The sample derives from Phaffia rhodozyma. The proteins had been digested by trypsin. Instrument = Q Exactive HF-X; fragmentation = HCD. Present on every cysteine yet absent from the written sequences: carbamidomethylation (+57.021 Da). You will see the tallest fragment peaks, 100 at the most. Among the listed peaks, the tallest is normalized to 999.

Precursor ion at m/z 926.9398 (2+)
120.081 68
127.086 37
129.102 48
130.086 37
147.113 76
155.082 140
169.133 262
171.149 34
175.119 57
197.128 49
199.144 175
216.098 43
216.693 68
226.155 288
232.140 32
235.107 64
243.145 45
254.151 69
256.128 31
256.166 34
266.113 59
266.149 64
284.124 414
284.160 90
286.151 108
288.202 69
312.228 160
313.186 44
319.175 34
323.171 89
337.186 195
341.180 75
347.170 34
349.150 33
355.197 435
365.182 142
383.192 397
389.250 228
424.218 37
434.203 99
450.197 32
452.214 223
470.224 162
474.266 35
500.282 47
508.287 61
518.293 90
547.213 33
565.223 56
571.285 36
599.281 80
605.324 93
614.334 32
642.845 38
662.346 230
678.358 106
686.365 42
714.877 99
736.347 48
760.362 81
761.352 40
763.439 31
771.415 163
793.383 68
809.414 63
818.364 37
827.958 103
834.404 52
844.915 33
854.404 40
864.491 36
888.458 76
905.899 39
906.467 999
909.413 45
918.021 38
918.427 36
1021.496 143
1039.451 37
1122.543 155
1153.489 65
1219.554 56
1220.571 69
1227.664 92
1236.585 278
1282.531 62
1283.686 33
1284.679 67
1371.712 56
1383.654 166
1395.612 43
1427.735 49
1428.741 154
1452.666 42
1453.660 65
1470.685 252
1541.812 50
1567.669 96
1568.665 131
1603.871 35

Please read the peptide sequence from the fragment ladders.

For the precursor at m/z 926.9398 in charge state 2+, the neutral mass is 1851.865 Da.

y ladder from the C-terminus, baseline water + proton = 19.018:
y1 147.113: +128.095 = K
y(n) 389.250: +242.137 = tentatively E + L/I, or K + N, order unknown
y(n) 518.293: +129.043 = E
y(n) 605.324: +87.031 = S
y(n) 662.346: +57.022 = G
y(n) 809.414: +147.068 = F
y(n) 906.467: +97.053 = P
y(n) 1021.496: +115.029 = D
y(n) 1122.543: +101.047 = T
y(n) 1236.585: +114.042 = N
y(n) 1383.654: +147.069 = F
y(n) 1470.685: +87.031 = S
Remainder from the last y ion to MH+: 382.19 = residues left unassigned

We read the b series from the N-terminus, starting from a proton (1.007):
b(n) 284.124: +283.117 = tentatively P + W, order unknown
b(n) 383.192: +99.068 = V
b(n) 470.224: +87.032 = S

So far the sequence reads [gap 283.117]VSFNTDPFGSE[gap 242.137]K, with masses in place of the unread parts.

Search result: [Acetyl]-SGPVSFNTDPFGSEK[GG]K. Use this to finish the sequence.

283.117: [Acetyl]-SGP, 283.117 by calculation
242.137: K[GG], 242.138 by calculation
Total: 1851.864 Da calculated, 1851.865 Da from the precursor.

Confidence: 99%
Fragment matches: 906.467 y7, 355.197 a4, 284.124 b3, 383.192 b4, 1236.585 y10, 169.133 int PV-28, 1470.685 y12, 662.346 y5, 389.250 y2, 452.214 b5-18, 1383.654 y11, 470.224 b5, 1122.543 y9, 1021.496 y8, 365.182 b4-18, 155.082 int GP, 605.324 y4, 518.293 y3, 284.160 int PVS, 760.362 int PFGSEK[GG], 599.281 b6-18, 147.113 y1, 888.458 y7-18, 341.180 int GPVS, 254.151 int GPV, 120.081 immonium F, 1453.660 y12-17, 235.107 int SF, 266.149 int PVS-18, 809.414 y6, 266.113 b3-18, 1219.554 y10-17, 197.128 int PV, 129.102 y1-18, 500.282 y3-18, 216.098 int NT, 1452.666 y12-18, 130.086 y1-17, 127.086 int GP-28, 918.427 parent-17(2+), 349.150 int SFN, 450.197 int SFNT, 256.128 a3
Probably mixed in: VVIIGSGPAGHTAAIYLGR (2+), giving 175.119 y1, 199.144 b2, 232.140 y2, 312.228 b3, 508.287 y4, 864.491 y8, 1283.686 y13, 1427.735 y15